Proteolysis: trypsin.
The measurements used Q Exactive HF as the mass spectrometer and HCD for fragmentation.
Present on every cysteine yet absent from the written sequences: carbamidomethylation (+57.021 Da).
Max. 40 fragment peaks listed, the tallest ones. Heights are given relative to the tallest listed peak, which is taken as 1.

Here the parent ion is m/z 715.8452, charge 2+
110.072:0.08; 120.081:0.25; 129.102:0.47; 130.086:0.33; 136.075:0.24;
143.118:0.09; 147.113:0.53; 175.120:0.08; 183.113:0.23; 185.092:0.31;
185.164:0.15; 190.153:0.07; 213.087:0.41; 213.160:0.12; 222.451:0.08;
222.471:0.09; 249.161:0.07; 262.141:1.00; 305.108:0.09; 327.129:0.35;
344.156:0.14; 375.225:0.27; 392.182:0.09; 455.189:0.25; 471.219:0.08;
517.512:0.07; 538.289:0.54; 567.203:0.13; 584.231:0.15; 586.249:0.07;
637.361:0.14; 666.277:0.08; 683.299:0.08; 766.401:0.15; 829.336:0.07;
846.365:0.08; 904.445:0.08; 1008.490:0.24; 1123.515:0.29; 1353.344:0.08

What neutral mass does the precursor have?
With 1.00728 as the proton mass, (m/z − 1.00728) × 2 = 1429.676 Da.

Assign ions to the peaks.
* 147.113 = y1
* 262.141 = y2
* 375.225 = y3
* 538.289 = y4
* 637.361 = y5
* 766.401 = y6
* 129.102 = y1-18
* 130.086 = y1-17
* 183.113 = a2
* 185.092 = PD-28 internal
* 213.087 = PD internal
* 327.129 = PDN internal
* 392.182 = EVY internal
* 455.189 = PDNQ internal
* 471.219 = NQEV internal
* 584.231 = PDNQE internal
* 683.299 = PDNQEV internal
* 136.075 = imm Y

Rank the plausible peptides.
(-17.03)-QVPDNQEVYIDK (prob. 99%)

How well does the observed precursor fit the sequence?
m/z calculated: 715.8435. Resulting error: +2.3 ppm.

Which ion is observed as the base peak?
m/z 262.141 is assigned as y2, that is, the last 2 residues (DK), charge 1+.